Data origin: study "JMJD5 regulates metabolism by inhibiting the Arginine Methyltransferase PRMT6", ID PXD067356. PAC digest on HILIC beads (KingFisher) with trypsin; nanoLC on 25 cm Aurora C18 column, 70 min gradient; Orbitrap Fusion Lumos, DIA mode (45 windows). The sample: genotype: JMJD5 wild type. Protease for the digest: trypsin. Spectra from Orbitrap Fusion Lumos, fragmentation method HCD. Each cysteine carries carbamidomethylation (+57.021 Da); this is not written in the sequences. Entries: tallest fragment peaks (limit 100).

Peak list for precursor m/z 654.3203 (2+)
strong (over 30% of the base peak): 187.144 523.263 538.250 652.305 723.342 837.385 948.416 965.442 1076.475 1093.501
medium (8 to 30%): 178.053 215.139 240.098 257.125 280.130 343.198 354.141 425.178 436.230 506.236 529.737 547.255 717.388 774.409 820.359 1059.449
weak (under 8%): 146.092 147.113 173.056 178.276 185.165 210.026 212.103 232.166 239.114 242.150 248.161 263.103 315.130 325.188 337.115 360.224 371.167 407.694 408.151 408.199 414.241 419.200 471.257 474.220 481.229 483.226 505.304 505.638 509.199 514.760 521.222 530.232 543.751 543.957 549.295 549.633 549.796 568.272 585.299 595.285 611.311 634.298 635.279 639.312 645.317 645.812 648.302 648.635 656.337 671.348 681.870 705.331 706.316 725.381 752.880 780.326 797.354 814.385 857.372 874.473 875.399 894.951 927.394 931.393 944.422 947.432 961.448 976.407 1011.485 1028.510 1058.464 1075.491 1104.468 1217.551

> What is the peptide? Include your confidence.
TLQQNAESRFN [almost certain]

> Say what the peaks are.
m/z 280.13: y2
m/z 436.23: y3
m/z 523.26: y4
m/z 652.31: y5
m/z 723.34: y6
m/z 837.39: y7
m/z 419.20: y7++
m/z 965.44: y8
m/z 483.23: y8++
m/z 1093.50: y9
m/z 547.26: y9++
m/z 215.14: b2
m/z 343.20: b3
m/z 471.26: b4
m/z 585.30: b5
m/z 656.34: b6
m/z 1028.51: b9
m/z 514.76: b9++
m/z 263.10: y2-NH3
m/z 506.24: y4-NH3
m/z 634.30: y5-H2O
m/z 635.28: y5-NH3
m/z 705.33: y6-H2O
m/z 706.32: y6-NH3
m/z 820.36: y7-NH3
m/z 947.43: y8-H2O
m/z 948.42: y8-NH3
m/z 474.22: y8-H2O++
m/z 1075.49: y9-H2O
m/z 1076.48: y9-NH3
m/z 538.25: y9-H2O++
m/z 595.29: y10-NH3++
m/z 325.19: b3-H2O
m/z 568.27: b5-NH3
m/z 639.31: b6-NH3
m/z 1011.49: b9-NH3
m/z 187.14: a2
m/z 645.32: prec-H2O++
m/z 645.81: prec-NH3++
m/z 242.15: internal-LQ
m/z 257.13: internal-QQ
m/z 315.13: internal-NAE
m/z 371.17: internal-QQN